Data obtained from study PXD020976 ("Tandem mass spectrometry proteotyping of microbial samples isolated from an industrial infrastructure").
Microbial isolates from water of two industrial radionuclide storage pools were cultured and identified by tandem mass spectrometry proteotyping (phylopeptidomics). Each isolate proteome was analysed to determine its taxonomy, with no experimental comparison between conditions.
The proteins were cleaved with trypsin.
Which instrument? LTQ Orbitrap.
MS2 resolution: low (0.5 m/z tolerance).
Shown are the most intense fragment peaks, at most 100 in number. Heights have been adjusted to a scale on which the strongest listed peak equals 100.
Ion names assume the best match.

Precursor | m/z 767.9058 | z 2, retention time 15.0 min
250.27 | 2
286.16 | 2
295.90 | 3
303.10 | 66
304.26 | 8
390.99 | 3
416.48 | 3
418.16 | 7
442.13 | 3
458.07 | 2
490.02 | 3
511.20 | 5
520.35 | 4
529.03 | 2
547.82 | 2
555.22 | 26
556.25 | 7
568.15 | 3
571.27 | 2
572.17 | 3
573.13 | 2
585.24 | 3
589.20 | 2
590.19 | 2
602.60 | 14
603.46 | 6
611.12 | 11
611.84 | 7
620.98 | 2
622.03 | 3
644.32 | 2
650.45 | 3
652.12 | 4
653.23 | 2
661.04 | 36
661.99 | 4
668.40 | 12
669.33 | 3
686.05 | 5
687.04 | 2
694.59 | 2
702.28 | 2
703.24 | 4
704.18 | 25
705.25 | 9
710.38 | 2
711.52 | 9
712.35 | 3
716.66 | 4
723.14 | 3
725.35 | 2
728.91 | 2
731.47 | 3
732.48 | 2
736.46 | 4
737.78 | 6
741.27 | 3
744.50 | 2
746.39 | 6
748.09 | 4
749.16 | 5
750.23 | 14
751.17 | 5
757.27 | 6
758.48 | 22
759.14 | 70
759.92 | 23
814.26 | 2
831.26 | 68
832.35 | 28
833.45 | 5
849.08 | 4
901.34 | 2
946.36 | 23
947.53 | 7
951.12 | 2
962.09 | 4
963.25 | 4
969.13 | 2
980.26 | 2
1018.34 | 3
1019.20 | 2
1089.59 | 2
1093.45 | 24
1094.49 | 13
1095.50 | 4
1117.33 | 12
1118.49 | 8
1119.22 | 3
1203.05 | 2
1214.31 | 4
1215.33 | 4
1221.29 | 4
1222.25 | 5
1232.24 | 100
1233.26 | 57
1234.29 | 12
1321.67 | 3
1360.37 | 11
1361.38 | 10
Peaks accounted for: 303.10 [y2 +KR]; 418.16 [y3 +D]; 555.22 [y4 +H]; 668.40 [y5 +L]; 831.26 [y6 +Y]; 946.36 [y7 +D]; 1093.45 [y8 +F]; 611.12 [y9++ +Q]; 661.04 [y10++ +V]; 711.52 [y11++ +T]; 442.13 [b4]; 589.20 [b5 +F]; 704.18 [b6 +D]; 1117.33 [b9 +YLH]; 1232.24 [b10 +D]; 1360.37 [b11 +K]; 814.26 [y6-NH3]; 571.27 [b5-H2O]; 572.17 [b5-NH3]; 759.14 [p-H2O++]; 556.25 [y4 M+1]; 669.33 [y5 M+1]; 705.25 [b6 M+1]; 832.35 [y6 M+1]; 947.53 [y7 M+1]; 1094.49 [y8 M+1]; 1118.49 [b9 M+1]; 1233.26 [b10 M+1]; 1361.38 [b11 M+1]
Call: LTVQFDYLHDKR (near certain, 99%)
Modified residues: none; Chemical formula: C70H107N19O20; Theoretical neutral mass: 1533.7940 Da; Intensity explained: 69%; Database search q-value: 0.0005